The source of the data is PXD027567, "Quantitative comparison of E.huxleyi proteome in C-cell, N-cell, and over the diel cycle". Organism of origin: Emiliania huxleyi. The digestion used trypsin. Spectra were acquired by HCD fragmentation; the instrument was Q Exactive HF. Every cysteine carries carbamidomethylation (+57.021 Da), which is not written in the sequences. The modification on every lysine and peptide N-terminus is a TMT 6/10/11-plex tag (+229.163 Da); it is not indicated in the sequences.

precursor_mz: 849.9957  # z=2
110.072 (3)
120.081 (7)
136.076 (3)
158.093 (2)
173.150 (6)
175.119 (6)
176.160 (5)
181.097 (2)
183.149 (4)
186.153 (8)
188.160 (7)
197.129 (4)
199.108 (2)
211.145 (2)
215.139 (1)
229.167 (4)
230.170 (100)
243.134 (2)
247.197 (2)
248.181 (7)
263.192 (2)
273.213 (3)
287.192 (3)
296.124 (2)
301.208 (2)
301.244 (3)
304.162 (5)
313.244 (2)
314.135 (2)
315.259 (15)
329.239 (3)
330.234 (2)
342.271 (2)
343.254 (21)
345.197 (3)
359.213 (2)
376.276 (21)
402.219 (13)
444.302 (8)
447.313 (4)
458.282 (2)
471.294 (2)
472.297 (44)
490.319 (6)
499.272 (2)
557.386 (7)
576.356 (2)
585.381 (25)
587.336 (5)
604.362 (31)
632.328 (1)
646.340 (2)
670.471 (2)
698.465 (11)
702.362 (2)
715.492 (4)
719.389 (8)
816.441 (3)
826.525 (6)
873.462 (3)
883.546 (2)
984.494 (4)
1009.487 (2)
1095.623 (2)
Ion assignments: 376.276 is y1 | 490.319 is y2 | 604.362 is y3 | 719.389 is y4 | 816.441 is y5 | 873.462 is y6 | 343.254 is b1 | 472.297 is b2 | 585.381 is b3 | 698.465 is b4 | 826.525 is b5 | 883.546 is b6 | 1095.623 is b8 | 587.336 is y3-NH3 | 702.362 is y4-NH3 | 984.494 is y7-NH3 | 315.259 is a1 | 444.302 is a2 | 557.386 is a3 | 670.471 is a4 | 215.139 is int EL-CO | 243.134 is int EL | 230.170 is whole tag
Peptide: IELLQGPDNNK
Confidence: 60%
Could also be: IELLQGPNDNK [15%]
Neutral mass: 1697.977 Da